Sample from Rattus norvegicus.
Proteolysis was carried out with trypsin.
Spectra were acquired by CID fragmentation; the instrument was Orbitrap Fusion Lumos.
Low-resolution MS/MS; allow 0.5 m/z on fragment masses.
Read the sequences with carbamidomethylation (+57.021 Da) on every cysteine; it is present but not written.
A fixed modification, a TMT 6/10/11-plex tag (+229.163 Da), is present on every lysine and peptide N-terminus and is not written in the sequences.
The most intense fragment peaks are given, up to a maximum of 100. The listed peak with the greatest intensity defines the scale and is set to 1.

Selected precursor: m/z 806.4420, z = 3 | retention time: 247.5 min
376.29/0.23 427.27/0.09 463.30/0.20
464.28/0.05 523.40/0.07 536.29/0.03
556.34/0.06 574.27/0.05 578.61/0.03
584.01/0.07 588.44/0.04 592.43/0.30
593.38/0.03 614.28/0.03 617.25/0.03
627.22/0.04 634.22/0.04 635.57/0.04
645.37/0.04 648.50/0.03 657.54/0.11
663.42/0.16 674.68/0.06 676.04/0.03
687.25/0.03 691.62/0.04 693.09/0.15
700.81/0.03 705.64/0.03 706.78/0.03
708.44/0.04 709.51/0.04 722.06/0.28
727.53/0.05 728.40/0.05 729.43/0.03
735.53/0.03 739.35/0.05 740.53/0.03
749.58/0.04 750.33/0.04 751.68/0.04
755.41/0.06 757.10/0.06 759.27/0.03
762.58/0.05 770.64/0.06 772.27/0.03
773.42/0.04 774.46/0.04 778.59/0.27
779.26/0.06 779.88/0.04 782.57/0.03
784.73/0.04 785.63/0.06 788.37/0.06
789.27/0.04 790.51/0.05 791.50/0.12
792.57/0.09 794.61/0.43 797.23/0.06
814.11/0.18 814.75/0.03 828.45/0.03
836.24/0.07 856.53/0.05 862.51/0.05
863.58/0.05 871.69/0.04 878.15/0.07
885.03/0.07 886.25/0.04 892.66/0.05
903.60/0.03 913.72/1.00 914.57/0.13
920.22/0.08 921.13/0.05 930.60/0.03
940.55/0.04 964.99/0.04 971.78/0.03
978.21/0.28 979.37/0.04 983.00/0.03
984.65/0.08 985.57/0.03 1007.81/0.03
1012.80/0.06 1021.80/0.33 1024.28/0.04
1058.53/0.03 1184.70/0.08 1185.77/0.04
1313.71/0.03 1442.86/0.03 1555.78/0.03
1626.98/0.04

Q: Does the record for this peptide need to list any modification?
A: No modifications to list.

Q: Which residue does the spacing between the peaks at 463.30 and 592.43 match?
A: gap=129.13; residue=glutamate (E); residue mass=129.04

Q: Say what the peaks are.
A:
376.29,y(1)
463.30,y(2)
592.43,y(3)
663.42,y(4)
791.50,y(5)
862.51,y(6)
727.53,b(5)
856.53,b(6)
984.65,b(7)
1184.70,b(9)
1313.71,b(10)
657.54,b(10)^2+
1442.86,b(11)
722.06,b(11)^2+
1555.78,b(12)
778.59,b(12)^2+
1626.98,b(13)
814.11,b(13)^2+
913.72,b(15)^2+
978.21,b(16)^2+
1021.80,b(17)^2+
645.37,y(4)-18
773.42,y(5)-18
774.46,y(5)-17
464.28,y(2) isotope
593.38,y(3) isotope
985.57,b(7) isotope
1185.77,b(9) isotope

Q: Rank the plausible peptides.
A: VADVLEQSLEELAQAESK
Estimated probability: 0.99

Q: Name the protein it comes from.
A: 2-aminomuconic semialdehyde dehydrogenase (Aldh8a1, D3ZXY4), residues 76 to 93 (other genes whose proteins hold it: 1).